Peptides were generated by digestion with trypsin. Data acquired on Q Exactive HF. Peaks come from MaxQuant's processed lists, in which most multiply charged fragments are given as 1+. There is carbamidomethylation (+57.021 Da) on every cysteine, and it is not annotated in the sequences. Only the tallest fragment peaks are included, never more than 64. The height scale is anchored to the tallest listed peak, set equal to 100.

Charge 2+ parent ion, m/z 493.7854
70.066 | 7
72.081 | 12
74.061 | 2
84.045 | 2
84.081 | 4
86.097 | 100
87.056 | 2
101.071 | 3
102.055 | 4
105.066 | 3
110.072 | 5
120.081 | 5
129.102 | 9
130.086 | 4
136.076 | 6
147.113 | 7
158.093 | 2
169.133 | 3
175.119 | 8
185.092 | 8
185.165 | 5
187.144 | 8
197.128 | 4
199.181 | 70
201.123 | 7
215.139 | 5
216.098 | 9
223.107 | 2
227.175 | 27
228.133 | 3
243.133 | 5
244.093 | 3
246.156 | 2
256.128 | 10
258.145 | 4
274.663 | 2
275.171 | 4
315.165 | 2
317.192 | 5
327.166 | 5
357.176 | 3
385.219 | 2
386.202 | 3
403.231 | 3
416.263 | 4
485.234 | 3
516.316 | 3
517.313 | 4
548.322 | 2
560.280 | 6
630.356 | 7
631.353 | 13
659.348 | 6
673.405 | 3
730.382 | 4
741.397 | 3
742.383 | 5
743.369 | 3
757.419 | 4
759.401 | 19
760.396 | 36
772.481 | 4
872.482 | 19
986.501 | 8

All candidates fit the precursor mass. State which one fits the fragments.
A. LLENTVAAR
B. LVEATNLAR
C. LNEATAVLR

LLENTVAAR, candidate A.

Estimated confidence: secure
Identified fragments:
- 86.097: imm. L/I
- 199.181: a2
- 760.396: y7
- 227.175: b2
- 631.353: y6
- 72.081: imm. V
- 216.098: NT internal
- 175.119: y1
- 201.123: TV internal
- 215.139: LE-CO internal
- 317.192: y3
- 243.133: LE internal
- 742.383: y7-H2O
- 517.313: y5
- 416.263: y4
- 102.055: imm. E
- 386.202: NTVA internal
- 357.176: LEN internal
- 743.369: y7-NH3
- 244.093: EN internal
- 74.061: imm. T
- 87.056: imm. N
- 84.045: imm. E-H2O
- 315.165: NTV internal
- 246.156: y2
- 158.093: y1-NH3